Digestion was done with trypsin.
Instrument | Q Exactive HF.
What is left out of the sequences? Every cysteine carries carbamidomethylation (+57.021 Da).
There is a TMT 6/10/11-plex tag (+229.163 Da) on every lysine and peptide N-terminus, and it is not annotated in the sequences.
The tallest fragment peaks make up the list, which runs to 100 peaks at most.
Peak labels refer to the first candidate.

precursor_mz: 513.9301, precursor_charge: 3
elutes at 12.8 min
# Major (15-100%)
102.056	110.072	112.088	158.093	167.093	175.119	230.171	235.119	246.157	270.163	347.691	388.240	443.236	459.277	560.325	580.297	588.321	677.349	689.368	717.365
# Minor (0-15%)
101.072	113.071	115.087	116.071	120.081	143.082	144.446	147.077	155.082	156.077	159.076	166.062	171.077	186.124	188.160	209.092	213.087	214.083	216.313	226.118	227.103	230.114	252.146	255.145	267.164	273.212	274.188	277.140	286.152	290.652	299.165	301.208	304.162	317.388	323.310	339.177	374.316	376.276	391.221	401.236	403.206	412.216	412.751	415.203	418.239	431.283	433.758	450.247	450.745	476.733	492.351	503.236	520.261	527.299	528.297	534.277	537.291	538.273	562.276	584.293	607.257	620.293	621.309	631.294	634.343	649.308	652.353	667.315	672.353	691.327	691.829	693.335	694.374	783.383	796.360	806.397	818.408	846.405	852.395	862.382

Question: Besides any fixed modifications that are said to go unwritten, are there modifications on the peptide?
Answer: No, none to report.

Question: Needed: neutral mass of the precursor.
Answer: The m/z less the proton mass (1.00728), all multiplied by 3, is 1538.768 Da.

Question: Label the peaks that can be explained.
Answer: 175.119 [y1], 304.162 [y2], 299.165 [y4^2+], 694.374 [y5], 347.691 [y5^2+], 412.216 [y6^2+], 476.733 [y7^2+], 620.293 [y10^2+], 301.208 [b1], 388.240 [b2], 459.277 [b3], 588.321 [b4], 717.365 [b5], 846.405 [b6], 158.093 [y1-17], 286.152 [y2-18], 443.236 [y3-17], 580.297 [y4-17], 290.652 [y4-17^2+], 677.349 [y5-17], 339.177 [y5-17^2+], 806.397 [y6-17], 403.206 [y6-18^2+], 273.212 [a1], 431.283 [a3], 560.325 [a4], 689.368 [a5], 818.408 [a6], 159.076 [int. SA], 209.092 [int. EP-18], 227.103 [int. EP], 235.119 [int. PH], 391.221 [int. PHR], 520.261 [int. EPHR], 102.056 [E immonium], 110.072 [H immonium], 112.088 [R-17 immonium], 230.171 [whole tag]

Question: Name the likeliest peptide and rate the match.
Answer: ASAEEEPHRER [99%]

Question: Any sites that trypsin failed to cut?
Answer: Yes, 1: after R9.